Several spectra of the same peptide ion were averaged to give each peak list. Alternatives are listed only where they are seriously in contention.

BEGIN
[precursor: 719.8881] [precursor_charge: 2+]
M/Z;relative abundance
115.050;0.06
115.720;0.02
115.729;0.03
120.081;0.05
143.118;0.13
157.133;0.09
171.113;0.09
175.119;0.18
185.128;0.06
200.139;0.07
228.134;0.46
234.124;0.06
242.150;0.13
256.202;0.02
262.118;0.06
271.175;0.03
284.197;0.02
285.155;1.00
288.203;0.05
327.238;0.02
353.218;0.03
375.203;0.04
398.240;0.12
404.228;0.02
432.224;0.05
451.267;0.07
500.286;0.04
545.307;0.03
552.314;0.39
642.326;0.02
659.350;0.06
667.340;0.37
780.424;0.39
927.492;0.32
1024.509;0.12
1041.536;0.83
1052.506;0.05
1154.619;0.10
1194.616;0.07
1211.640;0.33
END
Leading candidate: [Carbamyl]-AIGINFIDTYIR
Estimated probability: 0.99
Next best: none
Molecular formula: C66H103N17O19; Share of listed intensity explained: 91%; Cleavages seen: 11 of 11; Protein: Quinone oxidoreductase 1 (qorA, P28304); Position in protein: 37-48
Labelled peaks: {"b3": 285.16, "y8": 1041.54, "b2": 228.13, "y4": 552.31, "y6": 780.42, "y5": 667.34, "y10": 1211.64, "y7": 927.49, "y1": 175.12, "internal-IG-28": 143.12, "y8-17": 1024.51, "b4": 398.24, "y9": 1154.62, "internal-IG": 171.11, "a2": 200.14, "y10-17": 1194.62, "y3": 451.27, "internal-NF-28": 234.12, "internal-NF": 262.12, "b1": 115.05, "b6": 659.35, "y2": 288.20, "internal-GINF": 432.22, "imm(F)": 120.08, "internal-INF": 375.20, "y2-17": 271.18, "internal-IGI": 284.20, "b6-17": 642.33}

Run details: The sample is from Escherichia coli. Ions fragmented via HCD.